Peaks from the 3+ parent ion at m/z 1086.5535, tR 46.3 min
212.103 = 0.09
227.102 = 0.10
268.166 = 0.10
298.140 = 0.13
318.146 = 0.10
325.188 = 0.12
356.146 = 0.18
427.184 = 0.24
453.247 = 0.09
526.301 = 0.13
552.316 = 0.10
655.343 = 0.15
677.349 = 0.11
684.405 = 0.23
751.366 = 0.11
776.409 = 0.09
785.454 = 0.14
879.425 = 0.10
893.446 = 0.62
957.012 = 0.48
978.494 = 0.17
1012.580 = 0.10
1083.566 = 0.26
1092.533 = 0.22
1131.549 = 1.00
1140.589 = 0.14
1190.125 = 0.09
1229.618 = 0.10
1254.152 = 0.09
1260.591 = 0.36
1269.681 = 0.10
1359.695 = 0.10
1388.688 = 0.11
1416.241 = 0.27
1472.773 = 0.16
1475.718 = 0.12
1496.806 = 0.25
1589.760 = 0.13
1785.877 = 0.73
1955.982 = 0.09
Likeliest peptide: APEEPNIQVNPLGIPVNSKEPEEVATC(pam)VGR, 0.65
Peak annotations:
776.409: y7
1131.549: y10 +PEE
1260.591: y11 +E
1388.688: y12 +K
1475.718: y13 +S
1589.760: y14 +N
1785.877: y16 +PV
893.446: y16 2+
1955.982: y18 +GI
1083.566: y20 2+ +PL
1140.589: y21 2+ +N
1190.125: y22 2+ +V
1254.152: y23 2+ +Q
1416.241: y26 2+ +PNI
298.140: b3 +APE
427.184: b4 +E
751.366: b7 +PNI
879.425: b8 +Q
978.494: b9 +V
1092.533: b10 +N
1359.695: b13 +PLG
1472.773: b14 +I
212.103: internal PN
227.102: internal PE
268.166: internal PLG
325.188: internal PNI
356.146: internal PEE
453.247: internal PNIQ
526.301: internal PVNSK
552.316: internal PNIQV
655.343: internal PVNSKE

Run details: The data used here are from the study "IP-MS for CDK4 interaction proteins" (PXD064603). The material is from Homo sapiens. Sample conditions: strain: HEK-293T; material: cells; genotype: Flag empty vector; treatment: anti-Flag immunoprecipitation; time: 48 h after transfection; extract: Flag M2-agarose pull-down, SDS-PAGE. Digestion: trypsin. Instrument = Orbitrap Fusion Lumos; fragmentation = HCD.